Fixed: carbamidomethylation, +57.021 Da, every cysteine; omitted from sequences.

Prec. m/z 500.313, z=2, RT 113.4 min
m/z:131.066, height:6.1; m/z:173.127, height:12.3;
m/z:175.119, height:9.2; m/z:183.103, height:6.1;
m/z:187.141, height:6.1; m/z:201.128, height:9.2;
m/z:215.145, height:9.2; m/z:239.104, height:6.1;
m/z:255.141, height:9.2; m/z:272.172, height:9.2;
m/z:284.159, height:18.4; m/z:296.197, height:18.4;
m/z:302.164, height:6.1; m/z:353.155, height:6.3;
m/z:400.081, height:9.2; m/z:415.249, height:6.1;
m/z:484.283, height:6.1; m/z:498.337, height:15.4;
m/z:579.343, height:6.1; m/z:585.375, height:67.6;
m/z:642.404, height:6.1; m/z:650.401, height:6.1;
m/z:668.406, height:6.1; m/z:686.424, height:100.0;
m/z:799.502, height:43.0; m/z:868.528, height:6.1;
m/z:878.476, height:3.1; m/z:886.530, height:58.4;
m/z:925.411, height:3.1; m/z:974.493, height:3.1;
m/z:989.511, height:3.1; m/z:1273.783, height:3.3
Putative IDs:
1. LSITSLLPR (99%)
Matched intensity: 76% | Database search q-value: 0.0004 | Stretches of unproven order: none
Assignments: 173.127 (a2), 175.119 (y1), 255.141 (y2-NH3), 272.172 (y2), 296.197 (b3-H2O), 415.249 (b4), 484.283 (b5-H2O), 498.337 (y4), 585.375 (y5), 668.406 (y6-H2O), 686.424 (y6), 799.502 (y7), 868.528 (y8-H2O), 886.530 (y8)

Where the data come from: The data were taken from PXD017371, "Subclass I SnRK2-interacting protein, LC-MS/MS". The sample derives from Arabidopsis thaliana. Co-IP with anti-GFP MicroBeads, in-gel Trypsin/Lys-C digestion, GL-Tip SDB/GC desalting; nanoLC (C18 monolithic column) with TripleTOF 5600, top 20 data-dependent MS/MS. The sample: material: seedlings, GFP immunoprecipitate; extract: anti-GFP co-immunoprecipitation. The proteins were cleaved with trypsin. These spectra were measured on TripleTOF 5600.